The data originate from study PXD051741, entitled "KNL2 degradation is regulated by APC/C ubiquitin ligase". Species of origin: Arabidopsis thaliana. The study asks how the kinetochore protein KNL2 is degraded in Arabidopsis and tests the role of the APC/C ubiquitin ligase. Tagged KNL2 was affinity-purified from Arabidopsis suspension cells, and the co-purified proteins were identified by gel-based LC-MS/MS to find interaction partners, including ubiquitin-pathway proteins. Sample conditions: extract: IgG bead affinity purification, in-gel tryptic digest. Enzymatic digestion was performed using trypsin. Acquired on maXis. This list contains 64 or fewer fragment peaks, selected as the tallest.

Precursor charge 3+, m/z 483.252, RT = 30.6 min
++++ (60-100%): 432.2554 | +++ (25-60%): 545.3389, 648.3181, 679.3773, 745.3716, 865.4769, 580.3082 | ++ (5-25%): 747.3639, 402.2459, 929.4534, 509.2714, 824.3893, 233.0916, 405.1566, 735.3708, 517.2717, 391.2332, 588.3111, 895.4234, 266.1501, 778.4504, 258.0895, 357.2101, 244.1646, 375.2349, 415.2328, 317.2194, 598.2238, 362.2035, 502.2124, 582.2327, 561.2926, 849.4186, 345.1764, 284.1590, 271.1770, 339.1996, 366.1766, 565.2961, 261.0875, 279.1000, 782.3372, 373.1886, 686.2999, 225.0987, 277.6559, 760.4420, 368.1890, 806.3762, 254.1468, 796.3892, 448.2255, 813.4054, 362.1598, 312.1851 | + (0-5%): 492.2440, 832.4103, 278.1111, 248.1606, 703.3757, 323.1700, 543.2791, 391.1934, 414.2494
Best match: YNLKPSPPC(+57.02)FPK - 99%
Chemical formula: C68H102N16O17S | Explained intensity: 17% | Bond coverage: 8 of 11
Marked peaks: 244.1646 y2 +PK; 391.2332 y3 +F; 648.3181 y5 +PC(+57.02); 745.3716 y6 +P; 373.1886 y6++; 832.4103 y7 +S; 929.4534 y8 +P; 278.1111 b2 +YN; 391.1934 b3 +L; 703.3757 b6 +KPS; 261.0875 b2-NH3